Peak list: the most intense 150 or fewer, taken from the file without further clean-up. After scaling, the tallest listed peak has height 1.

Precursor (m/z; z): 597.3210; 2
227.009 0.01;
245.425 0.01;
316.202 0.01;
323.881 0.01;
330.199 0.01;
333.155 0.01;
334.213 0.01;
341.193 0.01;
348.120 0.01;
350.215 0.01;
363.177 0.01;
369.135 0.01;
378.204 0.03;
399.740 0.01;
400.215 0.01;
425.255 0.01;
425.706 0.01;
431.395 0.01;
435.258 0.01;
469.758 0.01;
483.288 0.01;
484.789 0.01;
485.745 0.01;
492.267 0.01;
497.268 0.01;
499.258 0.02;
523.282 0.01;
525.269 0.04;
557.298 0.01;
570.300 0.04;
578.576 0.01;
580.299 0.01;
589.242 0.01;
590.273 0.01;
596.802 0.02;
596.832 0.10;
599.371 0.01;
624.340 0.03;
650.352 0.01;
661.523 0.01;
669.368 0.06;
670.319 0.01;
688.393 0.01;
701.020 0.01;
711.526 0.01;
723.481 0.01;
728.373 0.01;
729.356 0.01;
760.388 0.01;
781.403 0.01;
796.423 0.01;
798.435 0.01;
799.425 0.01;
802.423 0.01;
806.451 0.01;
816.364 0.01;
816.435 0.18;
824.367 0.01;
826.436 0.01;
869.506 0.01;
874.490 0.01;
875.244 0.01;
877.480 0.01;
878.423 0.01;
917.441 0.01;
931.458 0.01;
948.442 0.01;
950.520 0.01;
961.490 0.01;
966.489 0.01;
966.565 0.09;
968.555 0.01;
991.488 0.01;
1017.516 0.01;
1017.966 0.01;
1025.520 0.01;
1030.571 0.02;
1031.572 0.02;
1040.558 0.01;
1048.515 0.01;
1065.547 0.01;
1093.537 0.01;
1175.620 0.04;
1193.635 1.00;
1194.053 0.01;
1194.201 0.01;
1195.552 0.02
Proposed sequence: YK[+86.0368]FVATGHGK [0.90]
Calculated mass: 1192.6241 Da
Intensity explained: 70%
Backbone bonds with an ion: 7 of 9
Source protein: Lymphocyte-specific protein 1 (Lsp1, P19973)
Measured neutral mass: 1192.627 Da
Order not fixed by the main ion series: H8-K10
What each peak is: y(3) at 341.193, b(2) at 378.204, y(8)-NH3²⁺ at 400.215, y(5) at 499.258, b(3) at 525.269, y(6) at 570.300, b(4) at 624.340, y(7) at 669.368, b(6) at 796.423, y(8)-H2O at 798.435, y(8) at 816.435, y(9) at 1030.571, y(9)+i at 1031.572, parent at 1193.635

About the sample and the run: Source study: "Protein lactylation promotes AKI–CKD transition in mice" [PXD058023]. Sample organism: Mus musculus. Sample conditions: material: kidney. The peptides come from proteins digested with trypsin. The instrument used was timsTOF Pro. Charge deconvolution was applied to those fragments whose charge was readable.